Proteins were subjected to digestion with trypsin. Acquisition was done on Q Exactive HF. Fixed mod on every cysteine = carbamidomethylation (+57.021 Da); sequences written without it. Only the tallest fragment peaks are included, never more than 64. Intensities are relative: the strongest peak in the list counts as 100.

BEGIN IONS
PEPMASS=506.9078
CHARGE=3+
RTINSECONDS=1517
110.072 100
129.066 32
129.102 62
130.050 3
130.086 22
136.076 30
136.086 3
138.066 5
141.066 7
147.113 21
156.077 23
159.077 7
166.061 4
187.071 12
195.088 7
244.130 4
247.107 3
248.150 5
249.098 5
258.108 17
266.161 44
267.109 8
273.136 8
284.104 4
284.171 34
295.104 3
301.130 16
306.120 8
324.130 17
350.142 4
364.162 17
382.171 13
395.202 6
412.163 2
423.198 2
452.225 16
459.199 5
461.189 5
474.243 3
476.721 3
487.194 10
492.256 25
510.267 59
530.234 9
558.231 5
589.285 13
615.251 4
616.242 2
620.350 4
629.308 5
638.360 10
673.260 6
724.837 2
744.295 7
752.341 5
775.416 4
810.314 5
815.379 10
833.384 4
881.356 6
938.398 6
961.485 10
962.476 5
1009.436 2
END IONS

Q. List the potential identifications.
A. {"AGEYHGEHKPEHK": "99%"}

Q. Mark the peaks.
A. y1 (147.113) | y2 (284.171) | y4 (510.267) | y5 (638.360) | y6 (775.416) | y8 (961.485) | b2 (129.066) | b3 (258.108) | b5 (558.231) | b6 (615.251) | b7 (744.295) | b8 (881.356) | y1-H2O (129.102) | y1-NH3 (130.086) | y2-H2O (266.161) | y3-H2O (395.202) | y4-H2O (492.256) | y5-H2O (620.350) | a5 (530.234) | int. GE-CO (159.077) | int. GE (187.071) | int. HG (195.088) | int. EH-H2O (249.098) | int. EH (267.109) | int. YH-CO (273.136) | int. YH (301.130) | int. HGE-H2O (306.120) | int. HGE (324.130) | int. PEH (364.162) | int. GEHK (452.225) | int. HGEH (461.189) | int. GEYH (487.194) | imm. H (110.072) | imm. Y (136.076)

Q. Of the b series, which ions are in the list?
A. b2, b3, b5, b6, b7 and b8.

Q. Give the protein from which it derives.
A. Uncharacterized protein (LOC100137078, C6T1W3), residues 54 to 66; it is shared, with other genes numbering 1.

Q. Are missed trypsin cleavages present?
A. No site was missed.